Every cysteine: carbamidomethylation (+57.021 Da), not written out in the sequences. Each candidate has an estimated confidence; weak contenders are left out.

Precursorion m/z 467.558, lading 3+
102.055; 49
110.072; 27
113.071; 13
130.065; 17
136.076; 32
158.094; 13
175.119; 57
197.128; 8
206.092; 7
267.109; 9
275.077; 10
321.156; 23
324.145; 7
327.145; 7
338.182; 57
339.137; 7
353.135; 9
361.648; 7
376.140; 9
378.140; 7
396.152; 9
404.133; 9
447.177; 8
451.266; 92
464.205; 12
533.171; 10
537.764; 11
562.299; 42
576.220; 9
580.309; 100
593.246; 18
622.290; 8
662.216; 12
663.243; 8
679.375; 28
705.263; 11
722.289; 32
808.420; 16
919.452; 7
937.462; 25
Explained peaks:
- 102.06: immonium E
- 110.07: immonium H
- 113.07: a1
- 136.08: immonium Y
- 158.09: y1-17
- 175.12: y1
- 267.11: int HE
- 321.16: y2-17
- 324.15: int WH
- 327.15: b2
- 338.18: y2
- 353.14: b5-17^2+
- 361.65: b5^2+
- 378.14: int HEE-18
- 396.15: int HEE
- 447.18: b3-17
- 451.27: y3
- 464.21: b3
- 537.76: y8^2+
- 562.30: y4-18
- 576.22: b4-17
- 580.31: y4
- 593.25: b4
- 622.29: y9-17^2+
- 679.38: y5
- 705.26: b5-17
- 722.29: b5
- 808.42: y6
- 919.45: y7-18
- 937.46: y7
Proposed peptide: (+26)-NWHEEVELYR
Estimated probability: 0.90
PTMs: an acetaldehyde adduct on the N-terminus
Theoretical neutral mass: 1399.6521 Da
Intensity explained: 89%
Cleavages seen: 8 of 9
Protein: Apolipoprotein A-I (APOA1, A0A452S0P0)
Neutral mass: 1399.652 Da

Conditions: Sample: Ursus arctos arctos. Recorded for this sample: material: blood plasma (EDTA); extract: 50K MWCO filter permeate. The enzyme used for digestion was trypsin. Which instrument and fragmentation? Q Exactive HF and HCD.